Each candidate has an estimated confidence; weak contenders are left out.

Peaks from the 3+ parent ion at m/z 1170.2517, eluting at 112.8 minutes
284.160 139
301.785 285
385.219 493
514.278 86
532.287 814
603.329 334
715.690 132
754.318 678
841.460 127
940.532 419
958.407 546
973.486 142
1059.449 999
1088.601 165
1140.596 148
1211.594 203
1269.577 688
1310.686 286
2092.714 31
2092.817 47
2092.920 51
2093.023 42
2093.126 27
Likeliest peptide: LKELEDLVAEAVEINTPFNNPITGFC[Trioxidation]AFTHK [possible, 40%]
Observed mass: 3507.733 Da
Peaks accounted for: 385.219 is y3, 514.278 is y4-H2O, 532.287 is y4, 603.329 is y5, 754.318 is y6, 841.460 is b7, 940.532 is b8, 958.407 is y8, 1059.449 is y9, 1140.596 is b10, 1269.577 is y11

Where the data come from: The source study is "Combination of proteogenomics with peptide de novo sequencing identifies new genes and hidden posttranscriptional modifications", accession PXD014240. Biological source: Sordaria macrospora. Sample conditions: strain: R19027 (wild type); genotype: wild type; genome: PRJNA391581; material: mycelium; time: 7 days; medium: BMM liquid medium; method: trypsin digestion, pH 8. Protease used: trypsin.